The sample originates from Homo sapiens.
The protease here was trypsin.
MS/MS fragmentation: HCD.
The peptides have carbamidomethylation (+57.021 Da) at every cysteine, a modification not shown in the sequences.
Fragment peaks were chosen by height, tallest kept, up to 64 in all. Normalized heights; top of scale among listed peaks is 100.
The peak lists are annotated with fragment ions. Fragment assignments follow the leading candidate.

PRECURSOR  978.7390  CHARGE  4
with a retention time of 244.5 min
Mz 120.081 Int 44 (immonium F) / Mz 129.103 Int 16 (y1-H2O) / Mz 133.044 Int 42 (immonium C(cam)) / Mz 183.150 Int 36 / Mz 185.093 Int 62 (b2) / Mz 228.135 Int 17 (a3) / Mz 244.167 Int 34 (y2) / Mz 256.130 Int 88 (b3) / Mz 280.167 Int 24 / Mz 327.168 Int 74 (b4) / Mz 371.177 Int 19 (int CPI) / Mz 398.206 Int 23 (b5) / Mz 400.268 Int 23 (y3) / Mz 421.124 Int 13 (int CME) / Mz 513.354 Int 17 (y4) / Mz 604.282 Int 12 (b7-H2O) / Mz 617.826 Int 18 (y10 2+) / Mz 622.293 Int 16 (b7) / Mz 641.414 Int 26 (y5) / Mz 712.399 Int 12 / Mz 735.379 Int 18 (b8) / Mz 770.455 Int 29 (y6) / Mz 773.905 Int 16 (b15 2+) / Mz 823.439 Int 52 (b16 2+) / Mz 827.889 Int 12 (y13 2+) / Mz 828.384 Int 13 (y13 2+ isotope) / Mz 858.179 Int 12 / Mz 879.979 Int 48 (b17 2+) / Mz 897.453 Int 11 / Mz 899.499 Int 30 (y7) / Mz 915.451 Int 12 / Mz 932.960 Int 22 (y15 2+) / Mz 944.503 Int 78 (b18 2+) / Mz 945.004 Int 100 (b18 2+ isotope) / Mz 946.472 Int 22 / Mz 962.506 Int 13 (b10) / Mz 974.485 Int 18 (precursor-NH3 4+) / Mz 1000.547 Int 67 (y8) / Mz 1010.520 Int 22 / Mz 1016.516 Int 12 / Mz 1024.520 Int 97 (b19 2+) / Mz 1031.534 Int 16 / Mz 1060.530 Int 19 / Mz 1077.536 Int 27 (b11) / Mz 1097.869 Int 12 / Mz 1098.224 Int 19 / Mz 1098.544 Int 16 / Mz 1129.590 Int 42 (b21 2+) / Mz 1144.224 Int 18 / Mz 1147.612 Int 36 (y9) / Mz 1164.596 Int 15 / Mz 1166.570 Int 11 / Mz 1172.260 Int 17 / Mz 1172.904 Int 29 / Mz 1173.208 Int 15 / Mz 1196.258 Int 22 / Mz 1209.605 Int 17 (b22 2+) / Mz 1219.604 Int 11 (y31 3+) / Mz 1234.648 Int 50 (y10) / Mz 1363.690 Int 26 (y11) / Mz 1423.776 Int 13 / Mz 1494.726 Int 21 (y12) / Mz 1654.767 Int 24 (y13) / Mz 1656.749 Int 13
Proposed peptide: (+42.01)-AAAAASHLNLDALREVLECPICMESFTEEQLRPK (99%)
Molecular formula: C167H271N47O55S3
Monoisotopic mass: 3910.9016 Da
Share of listed intensity explained: 78%
Protein: E3 ubiquitin-protein ligase TRIM32 (TRIM32, Q13049)
Residues the ladder does not order: A1-A2, S6-H7, N9-L10, A12-E15, P20-I21, P33-K34